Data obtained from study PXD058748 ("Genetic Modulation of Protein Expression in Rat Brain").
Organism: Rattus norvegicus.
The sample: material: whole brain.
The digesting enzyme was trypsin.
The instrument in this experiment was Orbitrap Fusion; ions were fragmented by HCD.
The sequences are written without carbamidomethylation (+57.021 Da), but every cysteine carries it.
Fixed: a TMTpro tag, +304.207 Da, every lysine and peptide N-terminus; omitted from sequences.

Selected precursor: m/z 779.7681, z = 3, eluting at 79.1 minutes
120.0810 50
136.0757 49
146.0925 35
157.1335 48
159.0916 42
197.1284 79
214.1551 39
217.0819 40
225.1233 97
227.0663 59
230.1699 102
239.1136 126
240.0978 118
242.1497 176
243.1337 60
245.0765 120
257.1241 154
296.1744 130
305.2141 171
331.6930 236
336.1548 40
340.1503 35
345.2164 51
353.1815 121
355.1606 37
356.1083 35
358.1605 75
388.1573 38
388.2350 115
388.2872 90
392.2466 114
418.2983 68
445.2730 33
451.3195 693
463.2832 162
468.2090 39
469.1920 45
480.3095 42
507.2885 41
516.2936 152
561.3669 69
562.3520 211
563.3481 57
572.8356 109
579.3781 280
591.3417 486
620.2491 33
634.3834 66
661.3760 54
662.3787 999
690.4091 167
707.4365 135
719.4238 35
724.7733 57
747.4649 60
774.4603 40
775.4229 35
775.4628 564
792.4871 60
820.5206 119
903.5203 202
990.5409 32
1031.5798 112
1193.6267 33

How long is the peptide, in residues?
15 residues in total.

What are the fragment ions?
662.3787	b4
451.3195	y1
775.4628	b5
591.3417	b3
579.3781	y2
562.3520	y2-NH3
903.5203	b6
242.1497	LQ internal
305.2141	tag ion
690.4091	y3-NH3
463.2832	b2
257.1241	QQ internal
707.4365	y3
245.0765	ED internal
820.5206	y4
392.2466	b1
1031.5798	b7
225.1233	LE-H2O internal
358.1605	LED internal
561.3669	y2-H2O
634.3834	a4
747.4649	a5
243.1337	LE internal
227.0663	ED-H2O internal
563.3481	a3
217.0819	ED-CO internal
214.1551	LQ-CO internal
340.1503	LED-H2O internal
445.2730	b2-H2O
1193.6267	y7

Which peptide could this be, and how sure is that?
SAQALQQLEDELQQK (0.99)

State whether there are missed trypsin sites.
None were missed.

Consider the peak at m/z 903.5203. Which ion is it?
You are looking at b6 at m/z 903.5203, which corresponds to the first 6 residues (SAQALQ), charge 1+.

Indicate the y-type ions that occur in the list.
y1, y2, y3, y4 and y7.